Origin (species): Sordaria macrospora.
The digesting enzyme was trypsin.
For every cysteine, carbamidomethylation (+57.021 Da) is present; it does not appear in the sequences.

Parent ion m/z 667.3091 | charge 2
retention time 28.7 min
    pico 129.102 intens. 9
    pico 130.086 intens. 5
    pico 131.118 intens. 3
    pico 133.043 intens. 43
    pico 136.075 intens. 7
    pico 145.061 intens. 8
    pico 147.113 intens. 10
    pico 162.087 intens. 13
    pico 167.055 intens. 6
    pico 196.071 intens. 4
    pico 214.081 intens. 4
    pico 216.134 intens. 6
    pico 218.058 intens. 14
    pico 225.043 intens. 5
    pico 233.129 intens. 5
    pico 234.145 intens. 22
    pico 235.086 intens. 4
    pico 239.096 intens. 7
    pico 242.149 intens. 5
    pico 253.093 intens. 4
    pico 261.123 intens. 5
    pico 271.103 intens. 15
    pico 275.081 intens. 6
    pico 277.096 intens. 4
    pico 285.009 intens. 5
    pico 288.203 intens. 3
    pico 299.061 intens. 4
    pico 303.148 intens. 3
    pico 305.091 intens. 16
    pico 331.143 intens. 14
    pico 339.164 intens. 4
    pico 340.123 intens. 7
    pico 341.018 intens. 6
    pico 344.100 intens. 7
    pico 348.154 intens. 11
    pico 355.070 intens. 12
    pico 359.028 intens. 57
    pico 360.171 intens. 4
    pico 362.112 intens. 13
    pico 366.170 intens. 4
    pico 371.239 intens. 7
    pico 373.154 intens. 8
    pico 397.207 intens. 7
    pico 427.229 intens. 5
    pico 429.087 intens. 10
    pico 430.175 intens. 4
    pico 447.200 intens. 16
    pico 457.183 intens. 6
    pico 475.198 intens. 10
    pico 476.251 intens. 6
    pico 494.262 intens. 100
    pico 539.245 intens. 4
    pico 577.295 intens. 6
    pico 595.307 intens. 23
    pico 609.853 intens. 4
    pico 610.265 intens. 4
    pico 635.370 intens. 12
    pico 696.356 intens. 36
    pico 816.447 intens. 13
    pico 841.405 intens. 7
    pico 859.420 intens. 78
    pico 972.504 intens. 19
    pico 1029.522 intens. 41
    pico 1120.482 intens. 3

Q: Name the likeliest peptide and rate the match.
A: SGCGLYTTPYSK
ID confidence: firm
Other possibilities: none

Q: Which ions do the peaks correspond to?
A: 129.102 y1-H2O; 130.086 y1-NH3; 133.043 immonium C(cam); 136.075 immonium Y; 145.061 b2; 147.113 y1; 216.134 y2-H2O; 218.058 int(GC); 233.129 int(PY-CO); 234.145 y2; 261.123 int(PY); 275.081 int(GCG); 277.096 a3; 305.091 b3; 331.143 int(CGL); 344.100 b4-H2O; 348.154 int(PYS); 362.112 b4; 397.207 y3; 447.200 a5; 457.183 b5-H2O; 475.198 b5; 476.251 y4-H2O; 494.262 y4; 577.295 y5-H2O; 595.307 y5; 696.356 y6; 841.405 y7-H2O; 859.420 y7; 972.504 y8; 1029.522 y9

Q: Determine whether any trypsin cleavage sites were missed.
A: No missed cleavages.